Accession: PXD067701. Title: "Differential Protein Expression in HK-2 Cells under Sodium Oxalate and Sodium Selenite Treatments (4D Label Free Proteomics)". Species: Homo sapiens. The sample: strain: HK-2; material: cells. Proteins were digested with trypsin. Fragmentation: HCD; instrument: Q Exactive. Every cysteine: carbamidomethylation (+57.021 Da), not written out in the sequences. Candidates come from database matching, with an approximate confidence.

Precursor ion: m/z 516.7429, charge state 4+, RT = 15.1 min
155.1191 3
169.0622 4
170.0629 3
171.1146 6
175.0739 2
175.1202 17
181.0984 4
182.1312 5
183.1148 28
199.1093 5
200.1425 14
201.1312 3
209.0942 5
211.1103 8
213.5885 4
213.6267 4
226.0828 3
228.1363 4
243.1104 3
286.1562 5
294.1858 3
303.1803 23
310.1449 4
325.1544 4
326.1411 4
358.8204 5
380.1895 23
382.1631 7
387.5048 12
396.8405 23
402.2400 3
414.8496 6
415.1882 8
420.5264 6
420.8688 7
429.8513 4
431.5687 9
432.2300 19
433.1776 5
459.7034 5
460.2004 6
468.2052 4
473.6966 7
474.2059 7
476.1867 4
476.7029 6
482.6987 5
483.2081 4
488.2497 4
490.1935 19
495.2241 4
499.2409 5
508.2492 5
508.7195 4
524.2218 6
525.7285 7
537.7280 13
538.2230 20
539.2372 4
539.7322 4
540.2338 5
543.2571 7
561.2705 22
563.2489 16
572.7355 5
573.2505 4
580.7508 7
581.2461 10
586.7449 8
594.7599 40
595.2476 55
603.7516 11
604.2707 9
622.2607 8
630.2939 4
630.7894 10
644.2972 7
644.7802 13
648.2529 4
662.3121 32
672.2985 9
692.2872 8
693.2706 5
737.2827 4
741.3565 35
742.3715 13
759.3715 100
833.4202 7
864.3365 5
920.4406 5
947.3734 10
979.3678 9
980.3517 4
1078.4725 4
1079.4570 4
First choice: QVDSEHMHQNVPTEEQR (99%)
Modified residues: none
Monoisotopic mass: 2062.9127 Da
Mass error: +14.4 ppm
Matched intensity: 56%
Bonds covered: 9 of 16
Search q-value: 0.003
Neutral mass: 2062.942 Da
Stretches of unproven order: Q1-V2, D3-H8, Q9-N10
Assignments:
171.1146	int PT-CO
175.1202	y1
181.0984	int PT-H2O
199.1093	int PT
200.1425	a2
211.1103	b2-NH3
228.1363	b2
243.1104	int QN
286.1562	y2-NH3
303.1803	y2
325.1544	b3-H2O
326.1411	b3-NH3
380.1895	y6(2+)
415.1882	y3-NH3
432.2300	y3
468.2052	b12(3+)
473.6966	b8-H2O(2+)
482.6987	b8(2+)
537.7280	b9-H2O(2+)
538.2230	b9-NH3(2+)
543.2571	y4-H2O
561.2705	y4
594.7599	b10-H2O(2+)
595.2476	b10-NH3(2+)
603.7516	b10(2+)
644.2972	y5-H2O
644.7802	b11-NH3(2+)
662.3121	y5
741.3565	y6-H2O
759.3715	y6
947.3734	b8-NH3